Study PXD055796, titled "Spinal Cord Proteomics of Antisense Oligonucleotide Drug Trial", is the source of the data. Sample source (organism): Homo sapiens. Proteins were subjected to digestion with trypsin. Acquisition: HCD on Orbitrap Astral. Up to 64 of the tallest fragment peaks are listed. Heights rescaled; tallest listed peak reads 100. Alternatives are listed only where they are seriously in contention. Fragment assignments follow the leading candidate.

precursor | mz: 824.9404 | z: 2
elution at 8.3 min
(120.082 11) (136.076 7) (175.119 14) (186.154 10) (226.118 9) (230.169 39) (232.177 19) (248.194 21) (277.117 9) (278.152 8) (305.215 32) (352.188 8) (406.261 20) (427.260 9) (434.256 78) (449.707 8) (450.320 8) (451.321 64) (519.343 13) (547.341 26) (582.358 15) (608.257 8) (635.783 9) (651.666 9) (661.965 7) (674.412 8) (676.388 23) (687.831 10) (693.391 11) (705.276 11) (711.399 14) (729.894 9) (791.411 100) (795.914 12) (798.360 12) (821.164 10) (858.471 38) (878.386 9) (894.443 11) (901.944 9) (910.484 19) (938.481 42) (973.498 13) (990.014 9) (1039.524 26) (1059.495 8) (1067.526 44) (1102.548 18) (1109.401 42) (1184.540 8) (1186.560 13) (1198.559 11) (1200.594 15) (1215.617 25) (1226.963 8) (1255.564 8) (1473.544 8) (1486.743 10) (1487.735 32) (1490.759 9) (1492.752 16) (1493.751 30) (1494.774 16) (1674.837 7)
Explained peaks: 451.321 (y1), 582.358 (y2), 711.399 (y3), 858.471 (y4), 973.498 (y5), 1102.548 (y6), 1215.617 (y7), 434.256 (b1), 547.341 (b2), 676.388 (b3), 791.411 (b4), 938.481 (b5), 1067.526 (b6), 1198.559 (b7), 693.391 (y3-H2O), 406.261 (a1), 519.343 (a2), 910.484 (a5), 1039.524 (a6), 277.117 (FE internal), 120.082 (imm. F), 305.215 (tag ion)
Sequence: (tmtpro)-ELEDFEMK(tmtpro)
Estimated confidence: confident, 99%
Chemical formula: C61[13C]14H119N11[15N]4O23S; Precursor mass error: -0.8 ppm; Backbone bonds with an ion: 7 of 7; Protein's organism: Homo sapiens; Measured neutral mass: 1647.866 Da